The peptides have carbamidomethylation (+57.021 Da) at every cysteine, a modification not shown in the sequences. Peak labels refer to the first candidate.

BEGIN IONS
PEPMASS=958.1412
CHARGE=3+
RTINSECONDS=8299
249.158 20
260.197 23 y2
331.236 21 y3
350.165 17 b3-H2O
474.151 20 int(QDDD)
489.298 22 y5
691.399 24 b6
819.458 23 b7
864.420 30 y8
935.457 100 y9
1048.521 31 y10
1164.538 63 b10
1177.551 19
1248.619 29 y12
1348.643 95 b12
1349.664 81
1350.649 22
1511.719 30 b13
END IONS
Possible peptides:
- HVMPLIQDDDLAYLAELADEMSAAIK (confidence 0.90)
Mods: none | Chemical formula: C126H202N30O42S2 | Monoisotopic mass: 2871.4034 Da | Explained intensity: 79% | Bond coverage: 12 of 25 | Order not shown by the fragments: H1-I6, L11-A12, A15-E16, D19-M21, S22-A23, I25-K26

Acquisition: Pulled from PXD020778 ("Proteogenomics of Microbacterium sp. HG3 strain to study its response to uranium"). The sample comes from Microbacterium sp. Conditions of this sample: strain: HG3. Digestion enzyme: trypsin. The data come from Q Exactive HF.